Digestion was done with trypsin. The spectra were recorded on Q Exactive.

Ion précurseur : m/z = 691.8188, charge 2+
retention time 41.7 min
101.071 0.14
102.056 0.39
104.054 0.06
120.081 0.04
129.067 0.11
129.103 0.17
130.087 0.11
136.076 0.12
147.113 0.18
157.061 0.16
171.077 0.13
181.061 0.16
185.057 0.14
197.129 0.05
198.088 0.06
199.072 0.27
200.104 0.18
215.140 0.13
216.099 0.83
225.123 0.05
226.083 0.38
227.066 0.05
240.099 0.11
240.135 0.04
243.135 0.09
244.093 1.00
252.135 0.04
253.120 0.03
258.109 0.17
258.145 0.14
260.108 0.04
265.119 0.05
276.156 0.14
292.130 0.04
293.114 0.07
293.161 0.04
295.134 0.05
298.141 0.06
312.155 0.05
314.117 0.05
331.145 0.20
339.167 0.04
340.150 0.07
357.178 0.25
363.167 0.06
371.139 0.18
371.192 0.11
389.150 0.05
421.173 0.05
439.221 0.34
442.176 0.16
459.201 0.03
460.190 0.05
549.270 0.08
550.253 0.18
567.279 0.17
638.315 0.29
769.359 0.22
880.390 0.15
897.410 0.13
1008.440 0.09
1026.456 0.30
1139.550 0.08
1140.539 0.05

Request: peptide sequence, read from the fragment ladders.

The 2+ precursor ion, m/z 691.8188, has neutral mass 1381.623 Da.

In the y series, reading runs from the C-terminus and begins at water plus a proton (19.018):
y1 147.113: +128.095 = K
y2 276.156: +129.043 = E
y3 439.221: +163.065 = Y
y4 567.279: +128.058 = Q
y5 638.315: +71.036 = A
y6 769.359: +131.044 = M
y7 897.410: +128.051 = Q
y8 1026.456: +129.046 = E
y9 1139.550: +113.094 = L/I
Interval from the last y ion to the full peptide (MH+): 243.08 = a gap, perhaps D + Q, or E + N

Reading the b ions from the N-terminus, with a proton (1.007) as the start:
b2 244.093: +243.086 = a gap, perhaps D + Q, or E + N, or G + W
b3 357.178: +113.085 = L/I

So far the sequence reads [gap 243.086]LEQMAQYEK, with masses in place of the unread parts. Leu and Ile weigh the same, so both are written L.

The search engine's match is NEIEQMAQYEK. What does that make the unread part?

243.086 Da is NE, whose residues add up to 243.086.
Whole peptide: calculated 1381.618 Da, measured 1381.623.

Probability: 99%
Fragment ions: 101.071: Imm-Q; 102.056: Imm-E; 104.054: Imm-M; 129.103: y1-H2O; 130.087: y1-NH3; 136.076: Imm-Y; 147.113: y1; 200.104: internal-AQ; 215.140: internal-EI-CO; 216.099: a2; 225.123: internal-EI-H2O; 226.083: b2-H2O; 227.066: b2-NH3; 240.099: internal-EQ-H2O; 243.135: internal-EI; 244.093: b2; 258.109: internal-EQ; 258.145: y2-H2O; 260.108: internal-QM; 265.119: internal-YE-CO; 276.156: y2; 292.130: internal-QY; 293.114: internal-YE; 331.145: internal-QMA; 339.167: b3-H2O; 340.150: b3-NH3; 357.178: b3; 363.167: internal-AQY; 371.139: internal-EQM-H2O; 371.192: internal-IEQ; 389.150: internal-EQM; 421.173: internal-QYE; 439.221: y3; 459.201: internal-QMAQ; 460.190: internal-EQMA; 549.270: y4-H2O; 550.253: y4-NH3; 567.279: y4; 638.315: y5; 769.359: y6; 880.390: y7-NH3; 897.410: y7; 1008.440: y8-H2O; 1026.456: y8; 1139.550: y9